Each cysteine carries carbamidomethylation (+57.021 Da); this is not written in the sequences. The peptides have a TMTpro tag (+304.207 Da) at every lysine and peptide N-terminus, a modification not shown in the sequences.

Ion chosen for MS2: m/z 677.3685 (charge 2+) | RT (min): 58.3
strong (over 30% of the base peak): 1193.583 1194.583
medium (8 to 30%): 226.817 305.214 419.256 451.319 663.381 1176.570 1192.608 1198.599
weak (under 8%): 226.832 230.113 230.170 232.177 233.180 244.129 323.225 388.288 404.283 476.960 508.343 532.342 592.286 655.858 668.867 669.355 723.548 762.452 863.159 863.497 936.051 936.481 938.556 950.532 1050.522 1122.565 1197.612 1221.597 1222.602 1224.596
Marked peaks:
592.286	y5
419.256	b1
532.342	b2
663.381	b3
762.452	b4
863.497	b5
305.214	intact tag
Candidates, best first:
1. NLMVTQMGR (90%)
Modifications: only the fixed ones
Elemental formula: C50[13C]7H101N15[15N]2O16S2
Calculated mass: 1352.7229 Da
Error: -0.3 ppm
Share of listed intensity explained: 11%
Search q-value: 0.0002

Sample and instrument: The protein sample was treated with trypsin for digestion. MS/MS acquired on Orbitrap Fusion Lumos.